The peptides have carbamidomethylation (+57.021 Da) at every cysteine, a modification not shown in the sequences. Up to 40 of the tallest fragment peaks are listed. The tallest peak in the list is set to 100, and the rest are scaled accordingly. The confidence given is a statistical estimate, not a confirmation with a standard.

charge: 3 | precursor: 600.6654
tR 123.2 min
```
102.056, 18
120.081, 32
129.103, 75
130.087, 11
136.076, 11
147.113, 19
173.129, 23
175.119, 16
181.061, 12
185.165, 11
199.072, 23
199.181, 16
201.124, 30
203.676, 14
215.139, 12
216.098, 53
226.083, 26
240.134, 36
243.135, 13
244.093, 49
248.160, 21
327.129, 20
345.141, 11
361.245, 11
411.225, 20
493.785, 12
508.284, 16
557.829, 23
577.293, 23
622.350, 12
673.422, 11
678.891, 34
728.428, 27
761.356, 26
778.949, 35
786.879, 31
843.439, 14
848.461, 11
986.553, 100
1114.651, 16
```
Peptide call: NETVIEKPTDALQITK
Posterior probability: 0.99
Elemental formula: C78H134N20O28; Monoisotopic mass: 1798.9676 Da; Bond coverage: 10 of 15; From protein: Titin (TTN, Q8WZ42); Taxon: Homo sapiens
Fragment annotation: imm(E) at 102.056, y1-H2O at 129.103, y1-NH3 at 130.087, y1 at 147.113, internal-TV-CO at 173.129, internal-TV at 201.124, internal-IT at 215.139, a2 at 216.098, b2-H2O at 226.083, internal-IE at 243.135, b2 at 244.093, y2 at 248.160, b3-H2O at 327.129, b3 at 345.141, y3 at 361.245, y9²⁺ at 493.785, y10²⁺ at 557.829, y11²⁺ at 622.350, y6 at 673.422, y12²⁺ at 678.891, y13²⁺ at 728.428, y14²⁺ at 778.949, y9 at 986.553, y10 at 1114.651

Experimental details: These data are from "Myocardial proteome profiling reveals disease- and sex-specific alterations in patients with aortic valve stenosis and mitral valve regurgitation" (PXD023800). The sample was sourced from Homo sapiens. Peptides were generated by digestion with trypsin. Fragmentation type: HCD.